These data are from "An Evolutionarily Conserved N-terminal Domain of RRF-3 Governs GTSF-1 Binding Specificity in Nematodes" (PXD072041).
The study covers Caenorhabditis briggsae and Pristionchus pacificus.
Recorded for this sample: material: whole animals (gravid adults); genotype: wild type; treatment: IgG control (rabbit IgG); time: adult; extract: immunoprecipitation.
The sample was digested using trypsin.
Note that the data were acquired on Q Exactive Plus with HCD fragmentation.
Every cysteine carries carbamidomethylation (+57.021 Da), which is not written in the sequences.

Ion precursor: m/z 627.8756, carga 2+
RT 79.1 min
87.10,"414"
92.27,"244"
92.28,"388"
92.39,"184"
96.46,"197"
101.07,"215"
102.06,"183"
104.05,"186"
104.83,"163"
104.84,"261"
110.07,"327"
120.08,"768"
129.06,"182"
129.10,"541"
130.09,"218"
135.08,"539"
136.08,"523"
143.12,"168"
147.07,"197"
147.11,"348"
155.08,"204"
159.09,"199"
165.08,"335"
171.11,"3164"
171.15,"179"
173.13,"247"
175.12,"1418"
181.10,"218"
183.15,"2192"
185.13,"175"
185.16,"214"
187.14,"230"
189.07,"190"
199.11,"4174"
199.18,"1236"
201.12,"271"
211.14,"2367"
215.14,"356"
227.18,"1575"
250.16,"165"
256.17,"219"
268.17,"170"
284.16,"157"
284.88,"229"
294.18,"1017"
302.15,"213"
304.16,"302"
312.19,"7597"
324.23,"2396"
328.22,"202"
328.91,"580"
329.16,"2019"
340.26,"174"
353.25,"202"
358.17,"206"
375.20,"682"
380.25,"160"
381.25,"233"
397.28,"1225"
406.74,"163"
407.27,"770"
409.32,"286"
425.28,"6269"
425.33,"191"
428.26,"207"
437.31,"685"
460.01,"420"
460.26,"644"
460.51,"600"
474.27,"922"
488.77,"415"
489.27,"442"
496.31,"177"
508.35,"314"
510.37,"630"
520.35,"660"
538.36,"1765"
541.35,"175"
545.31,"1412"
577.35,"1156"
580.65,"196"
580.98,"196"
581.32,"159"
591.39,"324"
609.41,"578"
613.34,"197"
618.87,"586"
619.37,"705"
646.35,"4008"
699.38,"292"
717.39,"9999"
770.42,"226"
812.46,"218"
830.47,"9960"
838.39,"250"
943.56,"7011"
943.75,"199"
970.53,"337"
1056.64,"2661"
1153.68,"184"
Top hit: TPILIATAVAER, 99%
Modifications: none
Molecular formula: C56H99N15O17
Error: +1.8 ppm
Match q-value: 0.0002
Measured neutral mass: 1253.737 Da
Order taken from the database: none
Interpreted peaks: 175.12 y1+, 304.16 y2+, 375.20 y3+, 474.27 y4+, 545.31 y5+, 646.35 y6+, 717.39 y7+, 830.47 y8+, 943.56 y9+, 1056.64 y10+, 577.35 y11++, 199.11 b2+, 312.19 b3+, 425.28 b4+, 538.36 b5+, 358.17 y3-NH3+, 699.38 y7-H2O+, 812.46 y8-H2O+, 406.74 y8-H2O++, 181.10 b2-H2O+, 294.18 b3-H2O+, 407.27 b4-H2O+, 520.35 b5-H2O+, 591.39 b6-H2O+, 171.11 a2+, 397.28 a4+, 510.37 a5+, 618.87 p-H2O++, 183.15 int(PI-CO), 185.13 int(IA), 199.18 int(IL-CO), 211.14 int(PI), 227.18 int(IL), 324.23 int(PIL), 340.26 int(ILI), 437.31 int(PILI), 508.35 int(PILIA), 102.06 Imm-E, 619.37 p-H2O++ isotope